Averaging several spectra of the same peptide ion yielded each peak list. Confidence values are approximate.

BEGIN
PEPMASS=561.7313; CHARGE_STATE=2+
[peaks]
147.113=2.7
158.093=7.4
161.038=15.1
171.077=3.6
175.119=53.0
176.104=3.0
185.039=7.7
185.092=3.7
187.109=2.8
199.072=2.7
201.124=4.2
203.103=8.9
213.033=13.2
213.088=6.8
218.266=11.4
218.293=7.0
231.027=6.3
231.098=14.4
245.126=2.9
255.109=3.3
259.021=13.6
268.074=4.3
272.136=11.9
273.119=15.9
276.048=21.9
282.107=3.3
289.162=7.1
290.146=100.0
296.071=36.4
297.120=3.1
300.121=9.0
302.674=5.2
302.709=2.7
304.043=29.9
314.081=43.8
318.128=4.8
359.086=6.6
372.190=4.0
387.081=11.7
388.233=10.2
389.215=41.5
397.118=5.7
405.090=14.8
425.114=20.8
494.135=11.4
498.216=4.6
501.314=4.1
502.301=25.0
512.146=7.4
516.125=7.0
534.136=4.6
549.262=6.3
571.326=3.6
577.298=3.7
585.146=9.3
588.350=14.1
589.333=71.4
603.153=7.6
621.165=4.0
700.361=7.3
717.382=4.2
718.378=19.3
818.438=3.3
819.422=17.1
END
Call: C[Pyro-carbamidomethyl]C[Carbamidomethyl]TESLVN[Deamidated]R - 0.99
Modified residues: cyclised carbamidomethylation on C1, carbamidomethylation on C2 and deamidation on N8
Matched intensity: 62%
Backbone bonds with an ion: 7 of 8
Matched peaks: 158.093 = y1-NH3, 175.119 = y1, 201.124 = int SL, 203.103 = int TE-CO, 213.088 = int TE-H2O, 231.098 = int TE, 272.136 = y2-H2O, 273.119 = y2-NH3, 276.048 = a2, 290.146 = y2, 300.121 = int TES-H2O, 304.043 = b2, 318.128 = int TES, 372.190 = y3-NH3, 387.081 = b3-H2O, 389.215 = y3, 405.090 = b3, 502.301 = y4, 516.125 = b4-H2O, 534.136 = b4, 571.326 = y5-H2O, 589.333 = y5, 603.153 = b5-H2O, 621.165 = b5, 700.361 = y6-H2O, 718.378 = y6, 819.422 = y7

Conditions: The specimen is from Escherichia coli. Fragmentation by HCD.